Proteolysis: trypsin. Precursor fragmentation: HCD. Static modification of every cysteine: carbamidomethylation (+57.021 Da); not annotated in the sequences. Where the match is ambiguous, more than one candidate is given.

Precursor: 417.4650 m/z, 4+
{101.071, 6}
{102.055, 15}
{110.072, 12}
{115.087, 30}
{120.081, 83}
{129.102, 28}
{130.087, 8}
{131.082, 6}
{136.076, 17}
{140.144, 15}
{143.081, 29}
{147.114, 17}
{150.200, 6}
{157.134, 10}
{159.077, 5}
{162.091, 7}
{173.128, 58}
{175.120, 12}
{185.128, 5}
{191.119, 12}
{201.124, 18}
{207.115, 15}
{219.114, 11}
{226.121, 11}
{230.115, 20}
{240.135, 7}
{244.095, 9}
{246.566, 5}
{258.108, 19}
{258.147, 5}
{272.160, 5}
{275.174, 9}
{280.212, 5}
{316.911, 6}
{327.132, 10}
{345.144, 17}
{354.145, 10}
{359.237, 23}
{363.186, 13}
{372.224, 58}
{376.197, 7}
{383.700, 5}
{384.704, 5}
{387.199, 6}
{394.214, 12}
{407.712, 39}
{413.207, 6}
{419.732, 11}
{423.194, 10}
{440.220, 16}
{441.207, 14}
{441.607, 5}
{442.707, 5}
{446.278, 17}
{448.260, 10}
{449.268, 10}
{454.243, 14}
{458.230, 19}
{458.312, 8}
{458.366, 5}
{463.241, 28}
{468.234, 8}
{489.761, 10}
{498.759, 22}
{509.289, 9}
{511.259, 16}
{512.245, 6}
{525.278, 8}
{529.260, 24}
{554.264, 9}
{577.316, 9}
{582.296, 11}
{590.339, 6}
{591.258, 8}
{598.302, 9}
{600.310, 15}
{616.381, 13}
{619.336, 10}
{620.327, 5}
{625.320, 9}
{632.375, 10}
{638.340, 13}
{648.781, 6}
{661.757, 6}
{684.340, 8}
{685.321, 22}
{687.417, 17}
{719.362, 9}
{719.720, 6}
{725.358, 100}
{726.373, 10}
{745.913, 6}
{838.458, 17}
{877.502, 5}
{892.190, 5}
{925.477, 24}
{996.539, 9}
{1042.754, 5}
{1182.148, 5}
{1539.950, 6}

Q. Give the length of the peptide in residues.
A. 16 residues in total.

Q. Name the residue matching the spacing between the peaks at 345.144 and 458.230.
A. The step is 113.086; leucine or isoleucine (L/I) has residue mass 113.084 and matches it.

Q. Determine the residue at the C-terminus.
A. The residue is lysine (K).

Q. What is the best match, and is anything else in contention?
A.
#1 QESLAAAASISEHPQK - 0.99

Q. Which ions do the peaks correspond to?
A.
m/z 147.114: y1
m/z 275.174: y2
m/z 372.224: y3
m/z 509.289: y4
m/z 638.340: y5
m/z 725.358: y6
m/z 363.186: y6²⁺
m/z 838.458: y7
m/z 419.732: y7²⁺
m/z 925.477: y8
m/z 463.241: y8²⁺
m/z 498.759: y9²⁺
m/z 258.108: b2
m/z 345.144: b3
m/z 458.230: b4
m/z 529.260: b5
m/z 600.310: b6
m/z 129.102: y1-H2O
m/z 130.087: y1-NH3
m/z 258.147: y2-NH3
m/z 620.327: y5-H2O
m/z 454.243: y8-H2O²⁺
m/z 489.761: y9-H2O²⁺
m/z 525.278: y10-H2O²⁺
m/z 327.132: b3-H2O
m/z 440.220: b4-H2O
m/z 441.207: b4-NH3
m/z 511.259: b5-H2O
m/z 512.245: b5-NH3
m/z 582.296: b6-H2O
m/z 101.071: a1
m/z 230.115: a2
m/z 413.207: parent-NH3⁴⁺
m/z 115.087: int(AA-CO)
m/z 131.082: int(AS-CO)
m/z 143.081: int(AA)
m/z 157.134: int(LA-CO)
m/z 159.077: int(AS)
m/z 173.128: int(SL-CO)
m/z 185.128: int(LA)
m/z 201.124: int(SL)
m/z 226.121: int(PQ)
m/z 354.145: int(SEH)
m/z 102.055: imm(E)
m/z 110.072: imm(H)

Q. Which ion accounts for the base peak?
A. The signal at m/z 725.358 corresponds to y6, namely the last 6 residues (SEHPQK), charge 1+.

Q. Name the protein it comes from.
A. Cytochrome P450 11B1, mitochondrial (CYP11B1, P15538), residues 342 to 357 (not unique: other genes encoding it, 1).

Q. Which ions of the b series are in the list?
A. b2, b3, b4, b5 and b6.